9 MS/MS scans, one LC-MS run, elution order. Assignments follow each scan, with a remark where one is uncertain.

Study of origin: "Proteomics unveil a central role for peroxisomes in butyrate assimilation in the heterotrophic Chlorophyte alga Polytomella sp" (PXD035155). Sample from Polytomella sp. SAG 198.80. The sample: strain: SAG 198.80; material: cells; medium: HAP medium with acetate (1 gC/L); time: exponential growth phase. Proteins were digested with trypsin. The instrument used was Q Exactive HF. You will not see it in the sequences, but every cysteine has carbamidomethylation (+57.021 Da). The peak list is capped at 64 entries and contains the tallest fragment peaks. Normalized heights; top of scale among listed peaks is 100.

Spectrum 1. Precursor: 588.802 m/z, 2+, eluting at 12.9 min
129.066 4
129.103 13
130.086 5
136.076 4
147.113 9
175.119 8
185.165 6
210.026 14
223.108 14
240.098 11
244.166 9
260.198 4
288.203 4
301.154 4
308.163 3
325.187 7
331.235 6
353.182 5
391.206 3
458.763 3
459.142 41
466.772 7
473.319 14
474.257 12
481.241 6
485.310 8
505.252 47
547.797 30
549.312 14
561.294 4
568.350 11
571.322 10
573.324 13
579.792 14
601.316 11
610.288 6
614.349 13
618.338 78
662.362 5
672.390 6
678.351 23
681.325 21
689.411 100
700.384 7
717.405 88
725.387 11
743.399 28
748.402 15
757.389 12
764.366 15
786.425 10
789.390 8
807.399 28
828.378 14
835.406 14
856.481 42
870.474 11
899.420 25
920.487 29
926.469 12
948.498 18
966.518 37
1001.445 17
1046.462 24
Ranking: {"QQLEEAM[Oxidation]ALK": "high"}
Modifications: oxidation on M7
Formula: C49H85N13O18S
Backbone bonds with an ion: 7 of 9
Protein match: Uncharacterized protein (PPAR00522_LOCUS5921, A0A7S0YCV1)
Position in protein: 101-110
Precursor neutral mass: 1175.589 Da
Order not shown by the fragments: A6-M7
Peaks accounted for: 129.103 = y1-H2O; 130.086 = y1-NH3; 147.113 = y1; 240.098 = b2-NH3; 260.198 = y2; 331.235 = y3; 353.182 = b3-NH3; 481.241 = b4-H2O; 485.310 = y5-CH4SO; 549.312 = y5; 579.792 = parent-H2O++; 610.288 = b5-H2O; 614.349 = y6-CH4SO; 678.351 = y6; 681.325 = b6-H2O; 743.399 = y7-CH4SO; 789.390 = y7-H2O; 807.399 = y7; 856.481 = y8-CH4SO; 920.487 = y8

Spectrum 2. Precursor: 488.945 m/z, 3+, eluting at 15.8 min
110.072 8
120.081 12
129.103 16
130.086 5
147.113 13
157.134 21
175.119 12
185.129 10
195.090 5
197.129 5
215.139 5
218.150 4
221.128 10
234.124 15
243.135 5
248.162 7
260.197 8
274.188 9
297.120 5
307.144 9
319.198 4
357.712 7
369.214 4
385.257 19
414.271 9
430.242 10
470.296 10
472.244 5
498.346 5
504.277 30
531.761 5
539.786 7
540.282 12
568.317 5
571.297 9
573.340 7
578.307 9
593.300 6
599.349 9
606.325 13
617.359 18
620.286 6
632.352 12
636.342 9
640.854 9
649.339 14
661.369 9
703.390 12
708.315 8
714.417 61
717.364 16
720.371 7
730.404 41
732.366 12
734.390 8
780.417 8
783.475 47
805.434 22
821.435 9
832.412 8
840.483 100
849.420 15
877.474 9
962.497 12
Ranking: {"AIALQQHAAELATK": "fairly high"}
Modifications: none
Formula: C64H109N19O20
Backbone bonds with an ion: 6 of 13
Protein match: ABC1 atypical kinase-like domain-containing protein (PPAR00522_LOCUS17389, A0A7S0VAZ4)
Position in protein: 677-690
Precursor neutral mass: 1463.813 Da
Order not shown by the fragments: A1-I2, A3-H7, A9-L11
Peaks accounted for: 110.072 = imm(H); 129.103 = y1-H2O; 130.086 = y1-NH3; 147.113 = y1; 157.134 = a2; 185.129 = b2; 248.162 = y2; 319.198 = y3; 414.271 = y4-H2O; 539.786 = y10-H2O++; 540.282 = y10-NH3++; 632.352 = y6; 640.854 = y12++; 703.390 = y7

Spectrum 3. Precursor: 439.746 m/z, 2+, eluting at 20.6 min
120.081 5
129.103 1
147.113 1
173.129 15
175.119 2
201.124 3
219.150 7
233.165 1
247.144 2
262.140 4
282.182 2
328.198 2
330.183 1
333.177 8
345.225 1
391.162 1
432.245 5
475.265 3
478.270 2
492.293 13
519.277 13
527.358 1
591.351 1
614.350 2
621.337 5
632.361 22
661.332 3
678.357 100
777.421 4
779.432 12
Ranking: {"VFLSVADK": "fairly high"}
Modifications: none
Formula: C41H67N9O12
Backbone bonds with an ion: 7 of 7
Protein match: Carbamoyl phosphate synthase arginine-specific large chain, chloroplastic (PPAR00522_LOCUS9383, A0A7S0YCQ4)
Position in protein: 915-922
Precursor neutral mass: 877.477 Da
Order not shown by the fragments: none
Peaks accounted for: 120.081 = imm(F); 129.103 = y1-H2O; 147.113 = y1; 219.150 = a2; 247.144 = b2; 262.140 = y2; 333.177 = y3; 432.245 = y4; 519.277 = y5; 614.350 = y6-H2O; 632.361 = y6; 779.432 = y7
Looks chimeric with: TVGEFGLR [z=2] - 175.119 = y1; 201.124 = b2; 345.225 = y3; 492.293 = y4; 621.337 = y5; 678.357 = y6; 777.421 = y7

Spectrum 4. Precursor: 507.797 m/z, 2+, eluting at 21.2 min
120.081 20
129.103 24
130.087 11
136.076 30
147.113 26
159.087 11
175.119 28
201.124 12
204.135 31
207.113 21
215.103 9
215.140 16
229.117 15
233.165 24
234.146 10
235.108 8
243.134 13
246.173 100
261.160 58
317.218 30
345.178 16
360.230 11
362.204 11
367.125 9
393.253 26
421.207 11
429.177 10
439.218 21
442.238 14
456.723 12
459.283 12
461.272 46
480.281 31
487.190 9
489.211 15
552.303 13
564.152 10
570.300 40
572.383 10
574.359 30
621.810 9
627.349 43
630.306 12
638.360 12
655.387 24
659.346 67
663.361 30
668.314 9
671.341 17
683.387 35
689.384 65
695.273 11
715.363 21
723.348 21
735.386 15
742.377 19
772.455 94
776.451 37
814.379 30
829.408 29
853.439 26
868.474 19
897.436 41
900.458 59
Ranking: {"KNAELAAAVK": "low"}
Precursor neutral mass: 1013.579 Da
Peaks accounted for: 129.103 = y1-H2O; 130.087 = y1-NH3; 147.113 = y1; 317.218 = y3; 572.383 = y6; 627.349 = b6; 772.455 = y8; 868.474 = b9

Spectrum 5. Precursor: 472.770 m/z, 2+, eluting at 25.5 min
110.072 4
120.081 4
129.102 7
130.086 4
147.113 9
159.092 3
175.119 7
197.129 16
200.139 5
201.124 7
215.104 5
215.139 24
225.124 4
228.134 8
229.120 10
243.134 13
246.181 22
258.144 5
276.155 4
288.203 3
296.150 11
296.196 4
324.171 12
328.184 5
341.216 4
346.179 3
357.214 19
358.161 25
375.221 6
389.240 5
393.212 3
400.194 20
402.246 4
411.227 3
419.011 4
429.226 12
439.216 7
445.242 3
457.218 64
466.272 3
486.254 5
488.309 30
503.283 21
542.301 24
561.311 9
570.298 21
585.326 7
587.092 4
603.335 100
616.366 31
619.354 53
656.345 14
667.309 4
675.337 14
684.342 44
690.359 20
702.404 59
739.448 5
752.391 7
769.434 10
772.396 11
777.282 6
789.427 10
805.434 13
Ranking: {"ELVDLEVK": "high"}
Modifications: none
Formula: C42H73N9O15
Backbone bonds with an ion: 6 of 7
Protein match: MICOS complex subunit MIC60 (PPAR00522_LOCUS10287, A0A6U0VF67)
Position in protein: 175-182
Precursor neutral mass: 943.525 Da
Order not shown by the fragments: E1-L2
Peaks accounted for: 129.102 = y1-H2O; 130.086 = y1-NH3; 147.113 = y1; 215.139 = a2; 225.124 = b2-H2O; 243.134 = b2; 246.181 = y2; 328.184 = LVD internal; 357.214 = y3-H2O; 358.161 = DLE internal; 375.221 = y3; 439.216 = b4-H2O; 488.309 = y4; 585.326 = y5-H2O; 603.335 = y5; 702.404 = y6
Looks chimeric with: VPFTISPGSEQVR [z=3] - 175.119 = y1; 197.129 = b2; 402.246 = y3; 445.242 = b4; 675.337 = y6; 772.396 = y7

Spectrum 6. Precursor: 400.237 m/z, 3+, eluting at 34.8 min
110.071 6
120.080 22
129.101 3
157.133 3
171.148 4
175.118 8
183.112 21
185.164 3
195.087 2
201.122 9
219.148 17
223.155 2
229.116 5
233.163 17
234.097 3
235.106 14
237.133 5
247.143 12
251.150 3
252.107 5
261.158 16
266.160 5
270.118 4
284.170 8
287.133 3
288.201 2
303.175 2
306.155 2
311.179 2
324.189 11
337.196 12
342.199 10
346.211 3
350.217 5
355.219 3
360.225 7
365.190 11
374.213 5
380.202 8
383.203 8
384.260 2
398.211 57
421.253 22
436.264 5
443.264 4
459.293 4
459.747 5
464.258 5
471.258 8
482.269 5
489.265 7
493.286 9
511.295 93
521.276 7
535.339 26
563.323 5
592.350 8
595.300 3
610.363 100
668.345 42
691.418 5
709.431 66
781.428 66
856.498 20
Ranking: unidentified
Precursor neutral mass: 1197.689 Da

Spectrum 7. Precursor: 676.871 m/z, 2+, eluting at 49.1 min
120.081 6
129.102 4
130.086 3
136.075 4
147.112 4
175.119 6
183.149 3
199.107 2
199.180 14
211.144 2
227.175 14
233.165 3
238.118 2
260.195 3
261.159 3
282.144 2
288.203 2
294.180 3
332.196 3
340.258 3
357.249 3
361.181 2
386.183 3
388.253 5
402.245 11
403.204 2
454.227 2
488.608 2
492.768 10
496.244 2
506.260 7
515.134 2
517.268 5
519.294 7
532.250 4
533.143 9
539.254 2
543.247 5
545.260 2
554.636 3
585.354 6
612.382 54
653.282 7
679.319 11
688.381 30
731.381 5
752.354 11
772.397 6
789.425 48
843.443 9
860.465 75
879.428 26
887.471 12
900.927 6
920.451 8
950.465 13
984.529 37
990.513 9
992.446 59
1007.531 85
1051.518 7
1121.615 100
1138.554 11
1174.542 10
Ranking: no peptide assigned
Precursor neutral mass: 1351.727 Da

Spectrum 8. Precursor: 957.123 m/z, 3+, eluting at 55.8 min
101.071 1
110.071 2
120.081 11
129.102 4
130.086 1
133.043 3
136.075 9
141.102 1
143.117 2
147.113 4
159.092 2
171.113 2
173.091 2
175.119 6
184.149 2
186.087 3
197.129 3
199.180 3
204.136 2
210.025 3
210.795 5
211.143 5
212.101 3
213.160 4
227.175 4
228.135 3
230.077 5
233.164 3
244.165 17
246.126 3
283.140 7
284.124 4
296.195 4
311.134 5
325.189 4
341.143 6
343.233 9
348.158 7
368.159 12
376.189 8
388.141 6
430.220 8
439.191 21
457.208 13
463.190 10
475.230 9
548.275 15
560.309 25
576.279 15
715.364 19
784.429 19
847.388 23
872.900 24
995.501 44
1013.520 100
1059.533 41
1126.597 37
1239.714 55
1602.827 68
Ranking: not identified
Precursor neutral mass: 2868.347 Da

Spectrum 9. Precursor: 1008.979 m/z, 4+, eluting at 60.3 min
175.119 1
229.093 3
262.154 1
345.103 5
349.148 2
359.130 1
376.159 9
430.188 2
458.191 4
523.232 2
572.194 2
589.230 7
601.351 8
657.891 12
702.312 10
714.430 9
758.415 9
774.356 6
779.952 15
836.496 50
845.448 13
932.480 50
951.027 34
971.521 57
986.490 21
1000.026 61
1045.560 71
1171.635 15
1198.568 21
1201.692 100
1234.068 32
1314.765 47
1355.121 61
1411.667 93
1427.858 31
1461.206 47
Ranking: {"NNFFLGAYNAVINEASSLHNVSPNDAIDRDCYLYR": "low"}
Precursor neutral mass: 4031.887 Da
Peaks accounted for: 175.119 = y1; 229.093 = b2; 349.148 = AYN internal; 359.130 = b3-NH3; 376.159 = b3; 523.232 = b4; 774.356 = y5; 1355.121 = y23++; 1411.667 = y24++; 1461.206 = y25++